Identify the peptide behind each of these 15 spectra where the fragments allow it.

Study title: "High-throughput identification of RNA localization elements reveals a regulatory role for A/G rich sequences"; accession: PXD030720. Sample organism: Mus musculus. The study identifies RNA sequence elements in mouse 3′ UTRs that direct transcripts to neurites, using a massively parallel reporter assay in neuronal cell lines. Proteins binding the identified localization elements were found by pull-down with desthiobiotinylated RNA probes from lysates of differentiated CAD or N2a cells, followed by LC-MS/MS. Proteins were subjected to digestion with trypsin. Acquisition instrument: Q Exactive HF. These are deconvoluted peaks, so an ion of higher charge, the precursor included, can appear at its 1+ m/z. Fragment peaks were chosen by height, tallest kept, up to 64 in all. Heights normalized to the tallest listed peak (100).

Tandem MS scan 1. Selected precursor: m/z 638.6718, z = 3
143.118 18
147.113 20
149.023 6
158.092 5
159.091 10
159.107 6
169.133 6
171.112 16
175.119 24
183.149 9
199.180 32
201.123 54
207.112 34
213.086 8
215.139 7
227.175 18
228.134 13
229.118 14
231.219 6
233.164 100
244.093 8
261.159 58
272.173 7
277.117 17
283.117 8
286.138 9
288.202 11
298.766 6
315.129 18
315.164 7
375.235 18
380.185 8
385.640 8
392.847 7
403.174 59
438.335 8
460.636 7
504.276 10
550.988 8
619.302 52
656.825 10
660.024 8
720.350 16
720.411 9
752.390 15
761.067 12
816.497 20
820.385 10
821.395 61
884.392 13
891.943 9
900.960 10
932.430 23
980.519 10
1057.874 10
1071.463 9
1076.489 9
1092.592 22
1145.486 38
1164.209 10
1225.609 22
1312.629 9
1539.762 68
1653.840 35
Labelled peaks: none made
Putative peptide: no reliable match

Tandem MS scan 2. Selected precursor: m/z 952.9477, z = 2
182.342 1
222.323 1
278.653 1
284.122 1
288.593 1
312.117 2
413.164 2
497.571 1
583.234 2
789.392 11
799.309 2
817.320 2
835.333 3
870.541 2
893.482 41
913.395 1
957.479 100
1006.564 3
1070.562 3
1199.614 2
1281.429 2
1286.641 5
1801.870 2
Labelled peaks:
y9+: 957.479
y9-CH4SO+: 893.482
y7+: 789.392
y12+: 1286.641
b8+: 835.333
y10+: 1070.562
y10-CH4SO+: 1006.564
b8-H2O+: 817.320
y11+: 1199.614
b3-H2O+: 312.117
b4-H2O+: 413.164
Putative peptide: EEATSTSEIPAPSPM[+15.9949]VSR
Posterior probability: 90%
Share of listed intensity explained: 91%

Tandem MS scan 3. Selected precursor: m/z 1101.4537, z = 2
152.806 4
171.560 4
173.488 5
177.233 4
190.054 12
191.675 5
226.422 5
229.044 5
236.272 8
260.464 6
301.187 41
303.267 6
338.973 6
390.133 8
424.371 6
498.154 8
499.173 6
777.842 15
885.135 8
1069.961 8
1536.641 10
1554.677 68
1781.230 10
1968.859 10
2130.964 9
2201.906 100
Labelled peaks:
precursor+: 2201.906
y16+: 1554.677
y3+: 301.187
y16++: 777.842
b1+: 190.054
b3+: 390.133
Putative peptide: [+42.0106]-M[+15.9949]EANGSPGTSGSANDSQHDPGK
Posterior probability: 60%

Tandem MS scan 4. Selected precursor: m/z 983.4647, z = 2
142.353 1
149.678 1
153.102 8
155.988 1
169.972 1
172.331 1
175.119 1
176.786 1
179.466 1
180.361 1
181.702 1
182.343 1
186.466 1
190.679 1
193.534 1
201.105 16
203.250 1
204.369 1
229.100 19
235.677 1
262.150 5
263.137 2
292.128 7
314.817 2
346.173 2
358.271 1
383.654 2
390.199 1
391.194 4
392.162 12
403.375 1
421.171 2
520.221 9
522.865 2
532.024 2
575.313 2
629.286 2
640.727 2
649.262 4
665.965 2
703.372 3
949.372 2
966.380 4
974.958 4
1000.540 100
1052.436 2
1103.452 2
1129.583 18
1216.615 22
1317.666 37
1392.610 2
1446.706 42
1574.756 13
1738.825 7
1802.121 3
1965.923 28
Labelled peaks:
y9+: 1000.540
y13+: 1446.706
y12+: 1317.666
precursor+: 1965.923
y11+: 1216.615
b2+: 229.100
y10+: 1129.583
a2+: 201.105
y14+: 1574.756
b3+: 392.162
b4+: 520.221
internal YQ: 292.128
y2+: 262.150
precursor-NH3++: 974.958
b5+: 649.262
b8+: 966.380
y3+: 391.194
y6+: 703.372
y5+: 575.313
internal YQE: 421.171
y1+: 175.119
Putative peptide: PMYQETSEPSLQALESR
Posterior probability: 99%
Share of listed intensity explained: 84%

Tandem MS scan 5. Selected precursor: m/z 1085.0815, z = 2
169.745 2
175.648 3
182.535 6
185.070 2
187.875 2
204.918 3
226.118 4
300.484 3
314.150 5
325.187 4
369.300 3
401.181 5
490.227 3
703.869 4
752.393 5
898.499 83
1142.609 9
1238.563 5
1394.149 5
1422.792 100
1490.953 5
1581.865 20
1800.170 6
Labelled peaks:
y13+: 1422.792
y8+: 898.499
internal PQ: 226.118
internal PQV: 325.187
b5+: 490.227
Putative peptide: APSFSVSAPQVSIPDVNVNLK
Posterior probability: 60%

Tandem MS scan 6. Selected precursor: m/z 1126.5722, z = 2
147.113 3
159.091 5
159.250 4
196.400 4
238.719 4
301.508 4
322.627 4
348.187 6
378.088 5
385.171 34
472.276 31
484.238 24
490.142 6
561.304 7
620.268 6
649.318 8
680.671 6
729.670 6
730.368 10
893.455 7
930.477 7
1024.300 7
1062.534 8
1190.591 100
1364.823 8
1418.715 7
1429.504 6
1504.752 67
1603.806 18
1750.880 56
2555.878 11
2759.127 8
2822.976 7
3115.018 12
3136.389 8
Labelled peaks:
y10+: 1190.591
y13+: 1504.752
y15+: 1750.880
b4-H2O+: 385.171
y4+: 472.276
b5-H2O+: 484.238
y14+: 1603.806
y6+: 730.368
b6+: 649.318
b10+: 1062.534
y8+: 930.477
y1+: 147.113
Putative peptide: DSVTVFVSNLPYSIEEPEVK
Posterior probability: 90%
Share of listed intensity explained: 71%

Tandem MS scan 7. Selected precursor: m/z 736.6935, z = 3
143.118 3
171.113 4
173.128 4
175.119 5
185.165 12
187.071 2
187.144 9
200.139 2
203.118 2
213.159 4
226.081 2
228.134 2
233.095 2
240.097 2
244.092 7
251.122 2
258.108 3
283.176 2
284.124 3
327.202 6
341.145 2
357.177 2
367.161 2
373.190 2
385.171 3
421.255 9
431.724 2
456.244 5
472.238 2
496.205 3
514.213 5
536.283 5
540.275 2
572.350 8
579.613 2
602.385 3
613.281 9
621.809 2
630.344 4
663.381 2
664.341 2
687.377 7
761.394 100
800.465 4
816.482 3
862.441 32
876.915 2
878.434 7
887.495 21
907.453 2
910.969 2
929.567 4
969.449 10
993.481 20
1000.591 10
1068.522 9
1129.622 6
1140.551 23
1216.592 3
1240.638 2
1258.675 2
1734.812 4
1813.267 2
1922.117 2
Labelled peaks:
y6+: 761.394
y7+: 862.441
y9+: 1140.551
y8+: 993.481
a2+: 185.165
b9+: 969.449
internal PGETEV: 613.281
y3+: 421.255
b10+: 1068.522
internal NE: 244.092
b3+: 327.202
y4+: 536.283
internal PGETE: 514.213
y1+: 175.119
b4+: 456.244
b2+: 213.159
y15-H2O+: 1734.812
internal EPG: 284.124
internal PGET: 385.171
internal NEP: 341.145
internal IN: 228.134
internal INE: 357.177
y7++: 431.724
internal NE-H2O: 226.081
y15++: 876.915
internal MT: 233.095
y5+: 664.341
internal GE: 187.071
internal IN-CO: 200.139
Putative peptide: VINEPGETEVFMTPQDFVR
Posterior probability: 99%
Share of listed intensity explained: 68%

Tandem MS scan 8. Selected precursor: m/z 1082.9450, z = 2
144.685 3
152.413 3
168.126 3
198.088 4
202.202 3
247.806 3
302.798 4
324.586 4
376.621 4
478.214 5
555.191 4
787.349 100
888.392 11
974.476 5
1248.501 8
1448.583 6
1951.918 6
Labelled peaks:
y7+: 787.349
y8+: 888.392
y11+: 1248.501
y13+: 1448.583
y4+: 478.214
Putative peptide: GNSELSEAENMDTPPDDESK
Posterior probability: 90%
Share of listed intensity explained: 74%

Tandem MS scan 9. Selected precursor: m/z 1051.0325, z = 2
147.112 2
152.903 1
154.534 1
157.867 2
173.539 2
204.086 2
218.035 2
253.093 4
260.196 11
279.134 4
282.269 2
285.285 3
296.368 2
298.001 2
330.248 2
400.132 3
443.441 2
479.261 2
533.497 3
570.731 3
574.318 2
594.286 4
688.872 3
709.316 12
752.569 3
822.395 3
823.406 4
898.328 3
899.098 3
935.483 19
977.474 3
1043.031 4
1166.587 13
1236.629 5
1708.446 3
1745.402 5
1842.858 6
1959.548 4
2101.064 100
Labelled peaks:
precursor+: 2101.064
b8+: 935.483
y11+: 1166.587
b6+: 709.316
y2+: 260.196
b11+: 1236.629
b5+: 594.286
b7+: 822.395
y6+: 574.318
internal HDLI: 479.261
y1+: 147.112
Putative peptide: IDLDHDLIMGIYQGAADLK
Posterior probability: 90%
Share of listed intensity explained: 68%

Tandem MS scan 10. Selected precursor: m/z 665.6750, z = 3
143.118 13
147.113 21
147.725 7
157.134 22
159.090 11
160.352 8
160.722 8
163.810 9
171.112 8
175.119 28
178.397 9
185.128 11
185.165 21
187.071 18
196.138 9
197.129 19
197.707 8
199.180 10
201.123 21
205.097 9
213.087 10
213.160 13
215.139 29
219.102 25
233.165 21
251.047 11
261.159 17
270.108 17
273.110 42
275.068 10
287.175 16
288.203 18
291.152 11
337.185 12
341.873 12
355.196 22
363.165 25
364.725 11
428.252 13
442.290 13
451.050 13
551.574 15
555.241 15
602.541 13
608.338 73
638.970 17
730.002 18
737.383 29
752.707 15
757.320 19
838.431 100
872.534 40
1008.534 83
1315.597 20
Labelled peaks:
y7+: 838.431
y9+: 1008.534
y5+: 608.338
y6+: 737.383
internal SFQ: 363.165
y1+: 147.113
b8-H2O+: 757.320
b2+: 187.071
y4++: 261.159
b3-H2O+: 270.108
b6-H2O+: 555.241
Putative peptide: EGTIGDMAVLGITESFQVK
Posterior probability: 90%
Share of listed intensity explained: 38%

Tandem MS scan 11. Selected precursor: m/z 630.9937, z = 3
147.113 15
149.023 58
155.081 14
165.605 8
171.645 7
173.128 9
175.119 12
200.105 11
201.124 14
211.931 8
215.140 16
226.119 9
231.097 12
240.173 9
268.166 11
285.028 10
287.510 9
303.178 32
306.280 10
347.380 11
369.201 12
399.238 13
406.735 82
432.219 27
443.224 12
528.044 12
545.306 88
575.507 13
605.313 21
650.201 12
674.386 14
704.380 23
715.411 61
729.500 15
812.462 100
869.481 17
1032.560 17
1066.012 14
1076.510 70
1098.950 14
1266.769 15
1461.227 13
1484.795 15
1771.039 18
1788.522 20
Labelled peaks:
y7+: 812.462
y4+: 545.306
y7++: 406.735
y6+: 715.411
y2+: 303.178
y3+: 432.219
y8+: 869.481
a2+: 215.140
internal GP: 155.081
y1+: 175.119
internal PGL: 268.166
Putative peptide: ELGQHLAADSGPGLIEQR
Posterior probability: 90%
Share of listed intensity explained: 46%

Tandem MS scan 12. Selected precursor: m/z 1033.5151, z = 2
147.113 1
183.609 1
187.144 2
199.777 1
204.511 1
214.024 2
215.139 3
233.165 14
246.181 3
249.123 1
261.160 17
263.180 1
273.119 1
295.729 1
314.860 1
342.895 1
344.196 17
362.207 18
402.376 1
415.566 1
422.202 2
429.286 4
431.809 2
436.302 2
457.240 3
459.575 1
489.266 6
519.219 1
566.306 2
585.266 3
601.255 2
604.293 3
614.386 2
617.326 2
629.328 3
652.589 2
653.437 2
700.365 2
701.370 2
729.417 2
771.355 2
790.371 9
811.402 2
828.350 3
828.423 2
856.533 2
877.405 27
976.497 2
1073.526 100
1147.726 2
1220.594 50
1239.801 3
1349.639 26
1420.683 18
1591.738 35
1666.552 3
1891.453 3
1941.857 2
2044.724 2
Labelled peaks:
y9+: 1073.526
y10+: 1220.594
y14+: 1591.738
y7+: 877.405
y11+: 1349.639
y12+: 1420.683
b3+: 362.207
b2+: 261.160
b3-H2O+: 344.196
a2+: 233.165
y6+: 790.371
y4+: 489.266
y5+: 604.293
b6-NH3+: 629.328
internal TL: 215.139
internal PVSWD: 585.266
y2+: 246.181
internal TL-CO: 187.144
b8-H2O+: 828.423
b7-NH3+: 700.365
y1+: 147.113
internal FT: 249.123
Putative peptide: IFTLGNAEFPVSWDNEVK
Posterior probability: 99%
Share of listed intensity explained: 84%

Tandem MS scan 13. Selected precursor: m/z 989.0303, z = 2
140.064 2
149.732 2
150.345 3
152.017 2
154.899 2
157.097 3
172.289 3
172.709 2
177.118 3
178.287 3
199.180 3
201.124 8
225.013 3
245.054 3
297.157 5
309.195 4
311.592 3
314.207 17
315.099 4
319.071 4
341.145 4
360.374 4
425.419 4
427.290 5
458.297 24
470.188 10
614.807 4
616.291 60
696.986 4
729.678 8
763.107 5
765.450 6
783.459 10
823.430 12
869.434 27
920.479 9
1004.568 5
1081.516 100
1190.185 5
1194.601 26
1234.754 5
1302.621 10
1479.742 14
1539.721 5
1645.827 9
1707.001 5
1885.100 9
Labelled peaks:
y10+: 1081.516
y5+: 616.291
y8+: 869.434
y11+: 1194.601
b3+: 314.207
y14+: 1479.742
y16-H2O++: 823.430
internal PQDE: 470.188
b8+: 783.459
y16-H2O+: 1645.827
b2+: 201.124
b8-H2O+: 765.450
b4+: 427.290
internal PQD: 341.145
Putative peptide: TVLIAADVLPDGPVPQDEK
Posterior probability: 90%
Share of listed intensity explained: 66%

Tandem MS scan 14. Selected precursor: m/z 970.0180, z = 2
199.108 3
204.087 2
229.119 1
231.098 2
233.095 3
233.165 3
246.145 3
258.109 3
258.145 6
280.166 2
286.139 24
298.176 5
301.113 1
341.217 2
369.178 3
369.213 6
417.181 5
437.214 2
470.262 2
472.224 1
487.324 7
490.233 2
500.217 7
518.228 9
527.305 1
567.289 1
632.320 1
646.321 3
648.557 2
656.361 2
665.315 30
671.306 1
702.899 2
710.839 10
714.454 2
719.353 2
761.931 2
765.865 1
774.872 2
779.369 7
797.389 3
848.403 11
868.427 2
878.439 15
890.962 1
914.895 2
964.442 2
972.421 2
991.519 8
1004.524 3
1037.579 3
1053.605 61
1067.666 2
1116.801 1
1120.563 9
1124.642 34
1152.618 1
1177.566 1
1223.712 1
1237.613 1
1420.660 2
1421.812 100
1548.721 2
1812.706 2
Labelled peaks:
y14+: 1421.812
y10+: 1053.605
y11+: 1124.642
b3+: 286.139
b5+: 518.228
b5-H2O+: 500.217
y4+: 487.324
a3+: 258.145
internal PTVA: 369.213
b4+: 417.181
internal PTV: 298.176
internal MT: 233.095
b8-H2O+: 797.389
internal TP: 199.108
y6+: 714.454
internal PTV-H2O: 280.166
y9-NH3++: 470.262
y15++: 761.931
a5+: 490.233
b9-H2O+: 868.427
y14-NH3++: 702.899
internal QVL: 341.217
y12+: 1223.712
y10++: 527.305
internal PNGAQV: 567.289
Putative peptide: DGLMTPTVAPNGAQVLQVK
Posterior probability: 90%
Share of listed intensity explained: 66%

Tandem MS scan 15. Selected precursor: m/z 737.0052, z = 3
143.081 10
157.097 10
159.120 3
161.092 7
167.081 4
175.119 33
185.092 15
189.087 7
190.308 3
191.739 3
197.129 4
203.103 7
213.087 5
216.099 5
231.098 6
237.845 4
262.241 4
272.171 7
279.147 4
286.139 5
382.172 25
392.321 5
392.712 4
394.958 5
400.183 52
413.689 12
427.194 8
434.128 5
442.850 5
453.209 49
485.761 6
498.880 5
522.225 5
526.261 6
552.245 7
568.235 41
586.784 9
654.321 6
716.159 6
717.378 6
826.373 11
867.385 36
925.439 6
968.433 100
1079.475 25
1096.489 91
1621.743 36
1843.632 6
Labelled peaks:
y8+: 968.433
y9+: 1096.489
internal PSSQ: 400.183
y3+: 453.209
y4+: 568.235
y15+: 1621.743
y7+: 867.385
y1+: 175.119
internal PS: 185.092
internal GV: 157.097
internal PSANG: 427.194
internal TE-CO: 203.103
a2+: 161.092
b2+: 189.087
internal TE: 231.098
internal PSANGV: 526.261
b3+: 286.139
internal SQ: 216.099
internal TE-H2O: 213.087
internal PS-H2O: 167.081
Putative peptide: STPSSQPSANGVQTEGLDYDR
Posterior probability: 90%
Share of listed intensity explained: 72%